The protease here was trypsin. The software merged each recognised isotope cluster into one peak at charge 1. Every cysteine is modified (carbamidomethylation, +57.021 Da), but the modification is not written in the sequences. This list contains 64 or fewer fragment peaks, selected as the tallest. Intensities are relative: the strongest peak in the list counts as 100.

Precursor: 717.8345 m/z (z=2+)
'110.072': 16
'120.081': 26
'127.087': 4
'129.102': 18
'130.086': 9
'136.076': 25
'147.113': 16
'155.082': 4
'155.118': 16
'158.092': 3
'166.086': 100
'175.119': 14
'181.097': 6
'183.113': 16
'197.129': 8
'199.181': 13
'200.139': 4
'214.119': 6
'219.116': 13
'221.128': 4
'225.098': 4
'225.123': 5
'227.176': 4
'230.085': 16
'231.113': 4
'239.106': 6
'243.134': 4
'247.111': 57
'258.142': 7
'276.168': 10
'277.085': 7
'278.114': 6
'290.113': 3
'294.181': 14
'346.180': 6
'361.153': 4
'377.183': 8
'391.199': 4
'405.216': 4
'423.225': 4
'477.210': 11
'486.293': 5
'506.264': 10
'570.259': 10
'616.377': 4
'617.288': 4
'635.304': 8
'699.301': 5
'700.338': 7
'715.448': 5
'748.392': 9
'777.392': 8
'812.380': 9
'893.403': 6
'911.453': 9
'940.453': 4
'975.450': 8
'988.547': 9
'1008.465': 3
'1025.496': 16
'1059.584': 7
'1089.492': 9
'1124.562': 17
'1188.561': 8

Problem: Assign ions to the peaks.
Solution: [(120.081, "F immonium"), (129.102, "y1-H2O+"), (130.086, "y1-NH3+"), (136.076, "Y immonium"), (147.113, "y1+"), (183.113, "b2-CH4SO+"), (219.116, "a2+"), (247.111, "b2+"), (276.168, "y2-H2O+"), (294.181, "y2+"), (346.180, "b3+"), (361.153, "int M[+15.9949]VN"), (377.183, "int VNY"), (391.199, "int NYL"), (405.216, "y3-H2O+"), (423.225, "y3+"), (506.264, "y4-CH4SO+"), (570.259, "y4+"), (635.304, "y5-CH4SO+"), (699.301, "y5+"), (748.392, "y6-CH4SO+"), (812.380, "y6+"), (911.453, "y7-CH4SO+"), (975.450, "y7+"), (1025.496, "y8-CH4SO+"), (1089.492, "y8+"), (1124.562, "y9-CH4SO+"), (1188.561, "y9+")]

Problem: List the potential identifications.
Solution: VM[+15.9949]VNYLEM[+15.9949]EFK (0.99)